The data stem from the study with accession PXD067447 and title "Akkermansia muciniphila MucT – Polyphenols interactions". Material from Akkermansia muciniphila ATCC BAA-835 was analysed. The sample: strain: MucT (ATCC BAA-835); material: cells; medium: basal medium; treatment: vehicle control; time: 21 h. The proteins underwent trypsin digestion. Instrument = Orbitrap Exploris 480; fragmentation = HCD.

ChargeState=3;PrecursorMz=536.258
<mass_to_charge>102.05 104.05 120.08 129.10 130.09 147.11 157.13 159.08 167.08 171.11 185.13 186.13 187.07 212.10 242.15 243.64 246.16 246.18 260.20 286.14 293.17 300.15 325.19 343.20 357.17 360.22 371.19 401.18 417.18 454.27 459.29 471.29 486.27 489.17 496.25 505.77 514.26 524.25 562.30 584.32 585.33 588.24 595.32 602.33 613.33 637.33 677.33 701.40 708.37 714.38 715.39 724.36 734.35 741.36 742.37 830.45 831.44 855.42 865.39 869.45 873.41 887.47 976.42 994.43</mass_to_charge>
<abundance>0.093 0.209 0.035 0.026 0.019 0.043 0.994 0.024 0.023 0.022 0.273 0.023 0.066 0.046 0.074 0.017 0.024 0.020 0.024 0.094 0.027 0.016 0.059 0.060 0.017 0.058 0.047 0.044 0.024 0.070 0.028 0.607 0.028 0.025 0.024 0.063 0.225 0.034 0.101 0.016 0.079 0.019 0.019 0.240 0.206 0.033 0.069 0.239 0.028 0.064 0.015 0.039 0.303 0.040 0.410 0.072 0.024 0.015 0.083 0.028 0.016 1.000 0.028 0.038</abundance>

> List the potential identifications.
ERDLVEMGDCVNVK
Estimated probability: 0.99

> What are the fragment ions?
ion	m/z
a1	102.05
immonium M	104.05
y1-H2O	129.10
y1-NH3	130.09
y1	147.11
y2	246.18
y3-NH3	343.20
y3	360.22
b3	401.18
VEMG internal	417.18
y4	459.29
a4	486.27
b4-H2O	496.25
b4	514.26
y5	562.30
a5	585.33
b5-H2O	595.32
b5	613.33
y6	677.33
a6	714.38
b6-H2O	724.36
y7	734.35
b6	742.37
y8	865.39
b7	873.41
y9-H2O	976.42
y9	994.43
Probable second peptide in the scan: AIGEVMPNLK, charge 2, m/z 536.30; its peaks: b2 185.13, b3 242.15, y2 260.20, b4 371.19, y4 471.29, y5 602.33, y6 701.40, y7 830.45, y8 887.47